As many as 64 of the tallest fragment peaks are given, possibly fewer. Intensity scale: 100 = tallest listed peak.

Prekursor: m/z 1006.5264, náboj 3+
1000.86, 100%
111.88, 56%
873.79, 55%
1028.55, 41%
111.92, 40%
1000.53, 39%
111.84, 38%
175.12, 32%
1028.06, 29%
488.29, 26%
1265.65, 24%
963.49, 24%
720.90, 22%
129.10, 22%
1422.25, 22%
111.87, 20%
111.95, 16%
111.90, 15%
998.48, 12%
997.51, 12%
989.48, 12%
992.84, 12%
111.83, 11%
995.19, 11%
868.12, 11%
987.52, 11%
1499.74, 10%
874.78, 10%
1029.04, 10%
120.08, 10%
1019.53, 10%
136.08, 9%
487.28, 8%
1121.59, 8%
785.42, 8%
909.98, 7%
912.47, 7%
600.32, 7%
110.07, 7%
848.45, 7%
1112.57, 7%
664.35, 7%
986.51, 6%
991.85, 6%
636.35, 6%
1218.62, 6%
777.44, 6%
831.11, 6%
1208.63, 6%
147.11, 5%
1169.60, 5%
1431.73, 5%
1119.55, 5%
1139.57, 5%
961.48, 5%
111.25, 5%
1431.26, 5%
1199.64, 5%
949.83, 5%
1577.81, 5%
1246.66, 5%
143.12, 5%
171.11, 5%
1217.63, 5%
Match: GLLDQHLADLSREEGLAPETIRDAIER, fairly confident
Formula: C128H213N39O45
Monoisotopic mass: 3016.5578 Da
Share of listed intensity explained: 49%
Precursor neutral mass: 3016.557 Da
Marked peaks:
1000.86, 100% = precursor-NH3(3+)
111.88, 56% = n/a
873.79, 55% = n/a
1028.55, 41% = y18(2+) iso1
111.92, 40% = n/a
1000.53, 39% = precursor-H2O(3+)
111.84, 38% = n/a
175.12, 32% = y1
1028.06, 29% = y18(2+)
488.29, 26% = y4
1265.65, 24% = b23(2+)
963.49, 24% = b9
720.90, 22% = y13(2+)
129.10, 22% = n/a
1422.25, 22% = b26(2+)
111.87, 20% = n/a
111.95, 16% = n/a
111.90, 15% = n/a
998.48, 12% = n/a
997.51, 12% = n/a
989.48, 12% = n/a
992.84, 12% = n/a
111.83, 11% = n/a
995.19, 11% = n/a
868.12, 11% = n/a
987.52, 11% = n/a
1499.74, 10% = n/a
874.78, 10% = n/a
1029.04, 10% = n/a
120.08, 10% = n/a
1019.53, 10% = y18-NH3(2+)
136.08, 9% = n/a
487.28, 8% = y8(2+)
1121.59, 8% = b21-NH3(2+)
785.42, 8% = y14(2+)
909.98, 7% = b17(2+)
912.47, 7% = n/a
600.32, 7% = y10(2+)
110.07, 7% = immonium H
848.45, 7% = b8
1112.57, 7% = y20-NH3(2+)
664.35, 7% = b6
986.51, 6% = n/a
991.85, 6% = n/a
636.35, 6% = a6
1218.62, 6% = n/a
777.44, 6% = b7
831.11, 6% = n/a
1208.63, 6% = n/a
147.11, 5% = n/a
1169.60, 5% = n/a
1431.73, 5% = b13-NH3
1119.55, 5% = n/a
1139.57, 5% = n/a
961.48, 5% = n/a
111.25, 5% = n/a
1431.26, 5% = n/a
1199.64, 5% = y10
949.83, 5% = y25(3+)
1577.81, 5% = b14
1246.66, 5% = n/a
143.12, 5% = a2
171.11, 5% = b2
1217.63, 5% = n/a

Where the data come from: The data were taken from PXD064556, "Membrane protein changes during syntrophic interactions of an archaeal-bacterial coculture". The study's record names Nitratidesulfovibrio vulgaris str. Hildenborough and Methanococcus maripaludis S2. The sample: material: whole cells; medium: CCMA medium, anaerobic, 37 °C; time: stationary phase. The peptides come from proteins digested with trypsin. For these measurements the instrument was Orbitrap Exploris 480 and fragmentation was done by HCD.